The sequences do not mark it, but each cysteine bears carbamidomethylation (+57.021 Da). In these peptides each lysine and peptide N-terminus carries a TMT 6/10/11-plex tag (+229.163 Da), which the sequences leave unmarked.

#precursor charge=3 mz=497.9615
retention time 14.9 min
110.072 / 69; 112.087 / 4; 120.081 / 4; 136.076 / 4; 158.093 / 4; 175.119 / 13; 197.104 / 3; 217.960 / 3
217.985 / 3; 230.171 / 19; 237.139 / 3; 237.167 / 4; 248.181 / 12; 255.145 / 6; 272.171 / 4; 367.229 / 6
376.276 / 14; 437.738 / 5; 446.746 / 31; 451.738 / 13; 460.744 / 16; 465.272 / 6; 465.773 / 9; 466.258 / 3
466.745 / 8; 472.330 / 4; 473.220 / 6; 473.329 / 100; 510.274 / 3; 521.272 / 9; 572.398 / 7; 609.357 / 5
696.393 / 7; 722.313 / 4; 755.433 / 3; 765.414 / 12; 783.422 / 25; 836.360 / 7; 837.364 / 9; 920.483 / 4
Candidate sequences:
1) HLESSHVPK, 99%
Mods: only the fixed ones; Chemical formula: C61[13C]8H112N16[15N]2O18; Calculated mass: 1490.8611 Da; Intensity explained: 64%; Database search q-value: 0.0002; Protein match: Oxidoreductase NAD-binding domain-containing protein 1 (Oxnad1, A6KFX2); Residues: 317-325; Protein's organism: Rattus norvegicus; Precursor neutral mass: 1490.863 Da; Order not fixed by the main ion series: L2-E3
Fragment matches:
110.072 / 69 <H immonium>; 112.087 / 4 <?>; 120.081 / 4 <?>; 136.076 / 4 <?>; 158.093 / 4 <?>; 175.119 / 13 <?>; 197.104 / 3 <?>; 217.960 / 3 <?>
217.985 / 3 <?>; 230.171 / 19 <cleaved tag>; 237.139 / 3 <?>; 237.167 / 4 <y2(2+)>; 248.181 / 12 <?>; 255.145 / 6 <?>; 272.171 / 4 <?>; 367.229 / 6 <b1>
376.276 / 14 <y1>; 437.738 / 5 <?>; 446.746 / 31 <?>; 451.738 / 13 <b6-H2O(2+)>; 460.744 / 16 <b6(2+)>; 465.272 / 6 <?>; 465.773 / 9 <?>; 466.258 / 3 <?>
466.745 / 8 <?>; 472.330 / 4 <?>; 473.220 / 6 <?>; 473.329 / 100 <y2>; 510.274 / 3 <b7(2+)>; 521.272 / 9 <?>; 572.398 / 7 <y3>; 609.357 / 5 <b3>
696.393 / 7 <b4>; 722.313 / 4 <?>; 755.433 / 3 <?>; 765.414 / 12 <b5-H2O>; 783.422 / 25 <b5>; 836.360 / 7 <?>; 837.364 / 9 <?>; 920.483 / 4 <b6>

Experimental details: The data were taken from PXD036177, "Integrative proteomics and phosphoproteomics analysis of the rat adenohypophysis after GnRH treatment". The sample analysed here came from Rattus norvegicus. Recorded for this sample: material: adenohypophysis; multiplexed conditions: negative control and GnRH (gonadorelin) treated. Digested with trypsin. Instrument and fragmentation method: Q Exactive HF, HCD.